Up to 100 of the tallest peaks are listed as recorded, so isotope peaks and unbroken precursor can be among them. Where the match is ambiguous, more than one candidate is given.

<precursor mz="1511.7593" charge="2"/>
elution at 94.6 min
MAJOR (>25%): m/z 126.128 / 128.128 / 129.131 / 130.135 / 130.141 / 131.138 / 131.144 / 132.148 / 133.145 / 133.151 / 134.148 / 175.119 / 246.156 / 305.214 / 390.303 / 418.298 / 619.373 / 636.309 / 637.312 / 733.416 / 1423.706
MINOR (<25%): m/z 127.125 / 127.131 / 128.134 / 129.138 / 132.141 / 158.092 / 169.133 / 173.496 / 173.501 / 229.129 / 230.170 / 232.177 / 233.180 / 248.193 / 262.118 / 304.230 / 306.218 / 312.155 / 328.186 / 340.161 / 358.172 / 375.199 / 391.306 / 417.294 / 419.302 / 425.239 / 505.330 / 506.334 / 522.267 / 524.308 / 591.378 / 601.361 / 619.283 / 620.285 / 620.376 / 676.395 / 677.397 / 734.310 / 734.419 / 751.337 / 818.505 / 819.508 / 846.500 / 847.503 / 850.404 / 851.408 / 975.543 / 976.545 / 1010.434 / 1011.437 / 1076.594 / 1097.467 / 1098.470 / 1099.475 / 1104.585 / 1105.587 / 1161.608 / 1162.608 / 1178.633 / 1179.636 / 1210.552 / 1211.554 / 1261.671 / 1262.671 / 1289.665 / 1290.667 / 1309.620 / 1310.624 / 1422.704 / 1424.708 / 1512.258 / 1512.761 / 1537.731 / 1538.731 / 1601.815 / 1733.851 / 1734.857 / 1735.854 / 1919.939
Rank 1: (tmtpro)-ISNGGLEEGQPVDLVLSC(cam)VDNFEAR 0.50; else (tmtpro)-LSNGGLEEGQPVDLVLSC(cam)VDNFEAR 0.50
The sequence fits with Ile and with Leu.
Observed mass: 3021.504 Da
Ions assigned (top candidate): [(636.309, "y5"), (418.298, "b1"), (126.128, "reporter"), (131.144, "reporter"), (130.141, "reporter"), (131.138, "reporter"), (132.148, "reporter"), (129.131, "reporter"), (390.303, "a1"), (130.135, "reporter"), (133.145, "reporter"), (133.151, "reporter"), (128.128, "reporter"), (305.214, "cleaved tag"), (246.156, "y2"), (134.148, "reporter"), (733.416, "b5"), (637.312, "y5+i"), (619.373, "b3"), (1423.706, "y12+i"), (175.119, "y1"), (975.543, "b7"), (1422.704, "y12"), (505.330, "b2"), (1289.665, "b10"), (846.500, "b6"), (1097.467, "y9"), (132.141, "reporter"), (1104.585, "b8"), (1734.857, "y15+i"), (1210.552, "y10"), (1098.470, "y9+i"), (818.505, "a6"), (1211.554, "y10+i"), (676.395, "b4"), (619.283, "y5-NH3"), (976.545, "b7+i"), (1290.667, "b10+i"), (312.155, "internal PVD"), (1161.608, "b9"), (751.337, "y6"), (127.131, "reporter"), (1010.434, "y8"), (419.302, "b1+i"), (522.267, "y4"), (1105.587, "b8+i"), (129.138, "reporter"), (1261.671, "a10"), (1733.851, "y15"), (127.125, "reporter"), (425.239, "internal PVDL"), (1309.620, "y11"), (375.199, "y3"), (734.419, "b5+i"), (1310.624, "y11+i"), (847.503, "b6+i"), (1162.608, "b9+i"), (391.306, "a1+i"), (1537.731, "y13"), (620.376, "b3+i"), (850.404, "y7"), (1538.731, "y13+i"), (591.378, "a3"), (506.334, "b2+i"), (128.134, "reporter"), (819.508, "a6+i"), (851.408, "y7+i"), (524.308, "internal PVDLV"), (158.092, "y1-NH3"), (1011.437, "y8+i"), (262.118, "internal NF"), (1735.854, "y15+2i"), (1262.671, "a10+i"), (734.310, "y6-NH3"), (1424.708, "y12+2i"), (1076.594, "a8"), (601.361, "b3-H2O"), (620.285, "y5-NH3+i"), (306.218, "cleaved tag+i"), (229.129, "y2-NH3"), (677.397, "b4+i"), (358.172, "y3-NH3"), (1099.475, "y9+2i"), (328.186, "internal VDL")]

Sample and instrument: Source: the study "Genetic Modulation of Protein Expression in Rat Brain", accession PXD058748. Sample species: Rattus norvegicus. Sample details: material: whole brain. The digesting enzyme was trypsin. Instrument used: Orbitrap Fusion. Fragmentation used: HCD.